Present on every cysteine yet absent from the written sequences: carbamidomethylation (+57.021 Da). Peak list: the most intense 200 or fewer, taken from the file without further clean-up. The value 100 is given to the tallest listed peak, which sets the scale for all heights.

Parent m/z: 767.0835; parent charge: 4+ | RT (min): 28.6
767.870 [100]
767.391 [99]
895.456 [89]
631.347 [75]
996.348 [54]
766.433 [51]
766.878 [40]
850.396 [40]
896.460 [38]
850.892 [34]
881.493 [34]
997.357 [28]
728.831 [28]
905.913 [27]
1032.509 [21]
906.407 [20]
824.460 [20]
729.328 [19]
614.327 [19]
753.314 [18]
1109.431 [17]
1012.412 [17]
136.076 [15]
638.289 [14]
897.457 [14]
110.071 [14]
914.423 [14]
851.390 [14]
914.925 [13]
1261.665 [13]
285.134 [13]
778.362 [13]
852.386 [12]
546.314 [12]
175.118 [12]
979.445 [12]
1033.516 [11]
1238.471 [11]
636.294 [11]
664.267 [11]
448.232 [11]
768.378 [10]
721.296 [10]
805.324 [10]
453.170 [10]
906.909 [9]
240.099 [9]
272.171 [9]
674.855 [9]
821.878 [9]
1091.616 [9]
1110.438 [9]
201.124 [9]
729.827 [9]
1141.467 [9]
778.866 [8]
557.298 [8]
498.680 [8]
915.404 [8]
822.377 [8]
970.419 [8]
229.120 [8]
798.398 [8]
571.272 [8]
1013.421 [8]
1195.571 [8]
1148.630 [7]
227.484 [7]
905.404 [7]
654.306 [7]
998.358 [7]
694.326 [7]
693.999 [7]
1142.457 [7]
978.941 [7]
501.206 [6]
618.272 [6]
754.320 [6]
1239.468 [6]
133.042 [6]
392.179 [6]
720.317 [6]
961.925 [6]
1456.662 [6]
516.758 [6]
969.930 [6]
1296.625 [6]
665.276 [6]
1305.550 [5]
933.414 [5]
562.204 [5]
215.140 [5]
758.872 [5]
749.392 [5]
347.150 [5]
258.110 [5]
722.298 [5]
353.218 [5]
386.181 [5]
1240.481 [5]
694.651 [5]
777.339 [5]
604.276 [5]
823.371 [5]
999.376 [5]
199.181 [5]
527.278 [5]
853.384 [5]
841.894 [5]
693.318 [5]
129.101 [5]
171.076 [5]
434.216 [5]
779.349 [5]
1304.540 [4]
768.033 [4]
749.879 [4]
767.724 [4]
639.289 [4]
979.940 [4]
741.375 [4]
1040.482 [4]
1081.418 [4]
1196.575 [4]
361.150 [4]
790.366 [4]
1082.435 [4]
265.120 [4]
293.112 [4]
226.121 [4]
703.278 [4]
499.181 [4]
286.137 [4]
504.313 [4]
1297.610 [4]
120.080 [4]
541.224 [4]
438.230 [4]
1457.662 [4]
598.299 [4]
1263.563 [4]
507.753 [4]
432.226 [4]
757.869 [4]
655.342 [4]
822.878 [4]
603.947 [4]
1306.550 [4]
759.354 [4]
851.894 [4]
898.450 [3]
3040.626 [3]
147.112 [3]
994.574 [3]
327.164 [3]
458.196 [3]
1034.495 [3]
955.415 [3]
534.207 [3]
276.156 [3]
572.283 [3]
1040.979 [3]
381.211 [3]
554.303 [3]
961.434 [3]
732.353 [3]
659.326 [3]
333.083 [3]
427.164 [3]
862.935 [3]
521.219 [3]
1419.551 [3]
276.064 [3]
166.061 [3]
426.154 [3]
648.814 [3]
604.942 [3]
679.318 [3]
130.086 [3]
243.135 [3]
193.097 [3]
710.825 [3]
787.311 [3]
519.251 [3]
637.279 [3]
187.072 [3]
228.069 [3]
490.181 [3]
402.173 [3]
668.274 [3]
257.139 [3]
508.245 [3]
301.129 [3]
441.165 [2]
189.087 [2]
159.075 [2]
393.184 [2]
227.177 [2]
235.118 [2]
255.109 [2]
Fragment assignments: 175.12 [y1], 434.22 [y3], 571.27 [y4], 741.38 [y6], 798.40 [y7], 895.46 [y8], 448.23 [y8++], 1032.51 [y9], 516.76 [y9++], 1195.57 [y10], 598.30 [y10++], 1296.63 [y11], 648.81 [y11++], 1456.66 [y12], 728.83 [y12++], 778.36 [y13++], 519.25 [y13+++], 821.88 [y14++], 850.40 [y15++], 914.42 [y16++], 978.94 [y17++], 285.13 [b2], 386.18 [b3], 501.21 [b4], 664.27 [b5], 721.30 [b6], 361.15 [b6++], 441.17 [b7++], 996.35 [b8], 498.68 [b8++], 1109.43 [b9], 1238.47 [b10], 805.32 [b14++], 327.16 [y5-NH3++], 508.25 [y9-NH3++], 720.32 [y12-NH3++], 905.40 [y16-H2O++], 905.91 [y16-NH3++], 969.93 [y17-H2O++], 970.42 [y17-NH3++], 703.28 [b6-H2O], 257.14 [a2], 201.12 [int(DL-CO)], 215.14 [int(LE-CO)], 229.12 [int(DL)], 235.12 [int(HP)], 243.14 [int(LE)], 276.06 [int(CD)], 301.13 [int(YH)], 333.08 [int(GCD)], 402.17 [int(TYH)], 562.20 [int(CTYH)], 110.07 [imm(H)], 120.08 [imm(F)], 133.04 [imm(C(cam))], 136.08 [imm(Y)], 286.14 [b2 13C], 499.18 [b8++ 13C], 665.28 [b5 13C], 722.30 [b6 13C], 729.33 [y12++ 13C], 729.83 [y12++ 13C2], 778.87 [y13++ 13C], 822.38 [y14++ 13C], 822.88 [y14++ 13C2], 850.89 [y15++ 13C], 851.39 [y15++ 13C2], 851.89 [y15++ 13C3], 896.46 [y8 13C], 897.46 [y8 13C2], 906.41 [y16-NH3++ 13C], 906.91 [y16-NH3++ 13C2], 914.93 [y16++ 13C], 979.45 [y17++ 13C], 979.94 [y17++ 13C2], 997.36 [b8 13C], 998.36 [b8 13C2], 1033.52 [y9 13C], 1110.44 [b9 13C], 1196.58 [y10 13C], 1239.47 [b10 13C], 1240.48 [b10 13C2], 1457.66 [y12 13C]
Possible peptides:
  FHTDYGCDLEQGSVCTYHPGAVHCVR (near certain)
Modifications: only the fixed ones | Chemical formula: C130H189N39O42S3 | Calculated monoisotopic mass: 3064.3014 Da | Explained intensity: 48% | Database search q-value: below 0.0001

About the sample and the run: The sample originates from Bos taurus. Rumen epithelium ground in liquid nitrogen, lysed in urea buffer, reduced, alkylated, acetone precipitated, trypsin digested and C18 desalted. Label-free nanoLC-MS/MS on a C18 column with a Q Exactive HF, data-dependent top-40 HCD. The sample: strain: Holstein; material: rumen epithelium. Enzymatic digestion was performed using trypsin. Acquired on Q Exactive HF with HCD.